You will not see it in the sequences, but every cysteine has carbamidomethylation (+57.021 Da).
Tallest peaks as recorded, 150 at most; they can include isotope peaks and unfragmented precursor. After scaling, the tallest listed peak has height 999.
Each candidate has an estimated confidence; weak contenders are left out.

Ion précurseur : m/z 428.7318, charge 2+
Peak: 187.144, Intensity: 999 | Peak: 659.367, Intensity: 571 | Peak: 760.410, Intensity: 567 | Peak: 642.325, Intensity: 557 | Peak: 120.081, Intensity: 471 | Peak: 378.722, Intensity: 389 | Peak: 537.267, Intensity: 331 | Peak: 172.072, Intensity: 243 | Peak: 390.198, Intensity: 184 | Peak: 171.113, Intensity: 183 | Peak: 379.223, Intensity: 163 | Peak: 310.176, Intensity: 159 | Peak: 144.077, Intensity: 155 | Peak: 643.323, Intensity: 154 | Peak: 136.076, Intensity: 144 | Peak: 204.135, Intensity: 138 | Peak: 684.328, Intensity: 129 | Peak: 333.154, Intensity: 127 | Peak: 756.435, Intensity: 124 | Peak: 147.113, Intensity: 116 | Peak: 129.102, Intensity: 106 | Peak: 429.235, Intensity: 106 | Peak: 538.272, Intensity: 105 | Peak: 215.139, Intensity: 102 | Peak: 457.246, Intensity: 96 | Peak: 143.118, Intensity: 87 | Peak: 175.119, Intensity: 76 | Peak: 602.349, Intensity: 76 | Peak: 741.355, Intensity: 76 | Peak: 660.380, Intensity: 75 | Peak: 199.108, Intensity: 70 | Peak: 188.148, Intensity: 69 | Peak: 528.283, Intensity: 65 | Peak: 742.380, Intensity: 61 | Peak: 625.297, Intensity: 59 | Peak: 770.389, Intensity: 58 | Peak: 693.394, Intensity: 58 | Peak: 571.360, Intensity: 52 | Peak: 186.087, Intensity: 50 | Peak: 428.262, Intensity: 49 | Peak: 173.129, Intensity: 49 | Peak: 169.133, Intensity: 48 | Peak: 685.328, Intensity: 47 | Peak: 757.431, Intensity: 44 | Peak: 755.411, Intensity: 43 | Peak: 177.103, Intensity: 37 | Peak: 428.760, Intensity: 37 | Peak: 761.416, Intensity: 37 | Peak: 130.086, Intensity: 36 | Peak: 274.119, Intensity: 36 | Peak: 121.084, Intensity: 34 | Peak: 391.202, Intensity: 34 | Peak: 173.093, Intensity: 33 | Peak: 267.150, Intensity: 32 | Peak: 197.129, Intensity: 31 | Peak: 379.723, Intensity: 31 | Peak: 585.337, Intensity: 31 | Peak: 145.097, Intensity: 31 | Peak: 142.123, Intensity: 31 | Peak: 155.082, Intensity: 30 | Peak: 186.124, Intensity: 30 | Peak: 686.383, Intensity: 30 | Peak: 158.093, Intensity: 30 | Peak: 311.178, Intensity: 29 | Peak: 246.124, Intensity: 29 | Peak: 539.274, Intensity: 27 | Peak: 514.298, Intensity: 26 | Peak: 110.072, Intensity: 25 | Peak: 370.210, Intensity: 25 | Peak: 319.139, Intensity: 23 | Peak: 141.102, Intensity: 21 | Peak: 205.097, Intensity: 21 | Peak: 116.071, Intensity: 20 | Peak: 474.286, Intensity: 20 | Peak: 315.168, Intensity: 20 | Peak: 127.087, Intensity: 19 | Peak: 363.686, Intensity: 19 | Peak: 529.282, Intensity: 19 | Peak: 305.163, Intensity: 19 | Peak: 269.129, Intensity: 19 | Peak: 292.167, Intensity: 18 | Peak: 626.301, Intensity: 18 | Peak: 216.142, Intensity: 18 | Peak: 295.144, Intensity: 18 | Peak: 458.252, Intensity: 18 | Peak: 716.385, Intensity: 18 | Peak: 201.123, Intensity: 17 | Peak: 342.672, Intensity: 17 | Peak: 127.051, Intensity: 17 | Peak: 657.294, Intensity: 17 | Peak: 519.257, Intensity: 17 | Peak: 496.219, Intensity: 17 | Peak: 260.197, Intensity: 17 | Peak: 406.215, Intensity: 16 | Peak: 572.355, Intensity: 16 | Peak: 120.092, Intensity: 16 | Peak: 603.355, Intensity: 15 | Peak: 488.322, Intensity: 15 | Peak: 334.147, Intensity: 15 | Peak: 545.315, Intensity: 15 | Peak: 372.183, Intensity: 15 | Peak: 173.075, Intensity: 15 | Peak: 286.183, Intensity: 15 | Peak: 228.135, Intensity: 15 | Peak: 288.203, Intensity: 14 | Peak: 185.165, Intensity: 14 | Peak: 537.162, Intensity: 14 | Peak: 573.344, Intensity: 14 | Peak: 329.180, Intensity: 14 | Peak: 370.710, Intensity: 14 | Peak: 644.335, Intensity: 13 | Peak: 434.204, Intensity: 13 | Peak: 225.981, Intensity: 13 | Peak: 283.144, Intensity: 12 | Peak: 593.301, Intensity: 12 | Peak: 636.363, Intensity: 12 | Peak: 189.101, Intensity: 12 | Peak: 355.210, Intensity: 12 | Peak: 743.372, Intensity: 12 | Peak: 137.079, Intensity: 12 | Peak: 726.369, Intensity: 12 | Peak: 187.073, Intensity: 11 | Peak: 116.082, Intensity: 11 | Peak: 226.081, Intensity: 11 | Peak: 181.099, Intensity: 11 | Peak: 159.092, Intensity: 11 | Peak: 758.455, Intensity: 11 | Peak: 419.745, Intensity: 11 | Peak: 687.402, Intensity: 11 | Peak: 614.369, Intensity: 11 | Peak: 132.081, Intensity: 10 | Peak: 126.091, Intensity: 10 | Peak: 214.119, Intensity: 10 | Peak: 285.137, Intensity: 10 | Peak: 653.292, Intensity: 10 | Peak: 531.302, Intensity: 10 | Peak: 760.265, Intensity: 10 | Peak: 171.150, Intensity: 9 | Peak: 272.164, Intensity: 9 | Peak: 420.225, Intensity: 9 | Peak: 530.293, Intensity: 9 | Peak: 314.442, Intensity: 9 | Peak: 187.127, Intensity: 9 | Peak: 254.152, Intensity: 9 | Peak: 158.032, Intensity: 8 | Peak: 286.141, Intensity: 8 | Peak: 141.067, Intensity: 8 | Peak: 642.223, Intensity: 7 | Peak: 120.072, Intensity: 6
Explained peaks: 147.11 y1 +K | 310.18 y2 +Y | 457.25 y3 +F | 528.28 y4 +A | 642.33 y5 +N | 755.41 y6 +I | 215.14 b2 +TI | 329.18 b3 +N | 129.10 y1-H2O | 130.09 y1-NH3 | 292.17 y2-H2O | 625.30 y5-NH3 | 197.13 b2-H2O | 187.14 a2 | 333.15 internal NAF | 496.22 internal NAFY | 120.08 immonium F | 136.08 immonium Y | 121.08 immonium F 13C | 137.08 immonium Y 13C | 188.15 a2 13C | 216.14 b2 13C | 311.18 y2 13C | 458.25 y3 13C | 529.28 y4 13C | 626.30 y5-NH3 13C | 643.32 y5 13C
Call: TINAFYK
Match probability: 0.99
Also possible: -
Modified residues: none
Elemental formula: C41H61N9O11
Calculated monoisotopic mass: 855.4491 Da
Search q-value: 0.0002

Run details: The sample was sourced from Scophthalmus maximus. Sample details: material: liver lipid droplets; time: 48 hours post-injection; treatment: PBS injection (control). Proteins were cut into peptides with trypsin. For these measurements the instrument was Q Exactive HF and fragmentation was done by HCD.